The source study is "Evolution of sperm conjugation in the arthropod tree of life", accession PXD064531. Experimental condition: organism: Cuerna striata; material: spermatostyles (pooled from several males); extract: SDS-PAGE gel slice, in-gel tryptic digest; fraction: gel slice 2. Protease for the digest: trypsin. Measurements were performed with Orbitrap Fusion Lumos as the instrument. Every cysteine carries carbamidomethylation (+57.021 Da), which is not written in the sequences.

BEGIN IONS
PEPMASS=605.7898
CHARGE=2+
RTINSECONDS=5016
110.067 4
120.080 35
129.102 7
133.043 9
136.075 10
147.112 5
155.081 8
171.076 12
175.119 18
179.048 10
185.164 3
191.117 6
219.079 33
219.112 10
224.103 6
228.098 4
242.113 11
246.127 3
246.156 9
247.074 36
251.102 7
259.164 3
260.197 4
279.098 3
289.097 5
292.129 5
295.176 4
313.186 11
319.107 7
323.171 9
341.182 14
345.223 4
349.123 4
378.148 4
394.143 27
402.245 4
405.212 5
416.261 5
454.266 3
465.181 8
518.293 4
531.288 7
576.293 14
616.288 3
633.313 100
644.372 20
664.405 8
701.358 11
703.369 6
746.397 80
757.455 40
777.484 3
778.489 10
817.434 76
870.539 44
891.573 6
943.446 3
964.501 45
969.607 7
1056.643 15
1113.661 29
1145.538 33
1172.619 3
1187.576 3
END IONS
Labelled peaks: 175.119 y1 | 246.156 y2 | 345.223 y3 | 416.261 y4 | 576.293 y5 | 633.313 y6 | 746.397 y7 | 817.434 y8 | 964.501 y9 | 247.074 b2 | 394.143 b3 | 465.181 b4 | 616.288 y6-NH3 | 219.079 a2 | 191.117 FA-CO internal | 219.112 FA internal | 289.097 GCA internal | 120.080 immonium F | 133.043 immonium C(cam)
Candidate peptides:
* DMFALGCAVAR (0.99)
Mods: only the fixed ones | Elemental formula: C51H83N15O15S2 | Precursor error: +1.3 ppm | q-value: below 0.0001 | Protein: Cytosol aminopeptidase domain-containing protein (g.16068, A0A1B6FD08) | Position in protein: 119-129